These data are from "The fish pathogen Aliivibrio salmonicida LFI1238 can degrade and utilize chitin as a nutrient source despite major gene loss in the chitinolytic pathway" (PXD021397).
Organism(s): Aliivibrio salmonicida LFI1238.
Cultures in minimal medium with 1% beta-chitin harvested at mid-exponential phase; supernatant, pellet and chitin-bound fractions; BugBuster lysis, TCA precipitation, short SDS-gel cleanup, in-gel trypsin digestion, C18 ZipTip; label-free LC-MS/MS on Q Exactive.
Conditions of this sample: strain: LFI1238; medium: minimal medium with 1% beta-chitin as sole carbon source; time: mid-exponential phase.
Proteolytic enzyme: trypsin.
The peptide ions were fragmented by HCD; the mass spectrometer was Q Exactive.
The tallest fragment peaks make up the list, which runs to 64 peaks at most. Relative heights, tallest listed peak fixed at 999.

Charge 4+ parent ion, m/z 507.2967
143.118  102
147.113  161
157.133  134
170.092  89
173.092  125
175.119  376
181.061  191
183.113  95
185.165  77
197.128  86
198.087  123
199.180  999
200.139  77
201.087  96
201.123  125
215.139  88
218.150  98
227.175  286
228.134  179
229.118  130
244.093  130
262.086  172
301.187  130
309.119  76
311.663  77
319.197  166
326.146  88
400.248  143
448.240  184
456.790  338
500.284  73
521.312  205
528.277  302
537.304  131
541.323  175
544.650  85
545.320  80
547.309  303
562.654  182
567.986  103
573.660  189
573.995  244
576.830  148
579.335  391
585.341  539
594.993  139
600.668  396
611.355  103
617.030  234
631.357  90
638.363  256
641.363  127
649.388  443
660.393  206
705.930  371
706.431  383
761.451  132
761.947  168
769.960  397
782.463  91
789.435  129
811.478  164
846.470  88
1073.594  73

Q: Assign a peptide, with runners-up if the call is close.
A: ILNM[Oxidation]QLKQEIGNLALRR
Certainty: near certain, 99%

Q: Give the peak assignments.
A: {"y1": 175.12, "a2": 199.18, "internal-LN-CO": 200.14, "b2": 227.18, "internal-LN": 228.13, "internal-NM[Oxidation]": 262.09, "y7^2": 400.25, "y8^2": 456.79, "y9^2": 521.31, "y14^3": 562.65, "y10-NH3^2": 576.83, "y10^2": 585.34, "y15^3": 600.67, "y16^3": 638.36, "y11^2": 649.39, "y12^2": 705.93, "y12^2 M+1": 706.43, "y13-NH3^2": 761.45, "y13-NH3^2 M+1": 761.95, "y13^2": 769.96, "y7-NH3": 782.46}
Likely interfering peptide: LIDQSTAEIVETAK, 3+, precursor 506.61. Ions: y1 147.11, y2 218.15, y3 319.20, y4 448.24, y5 547.31, y6 660.39, y7 789.44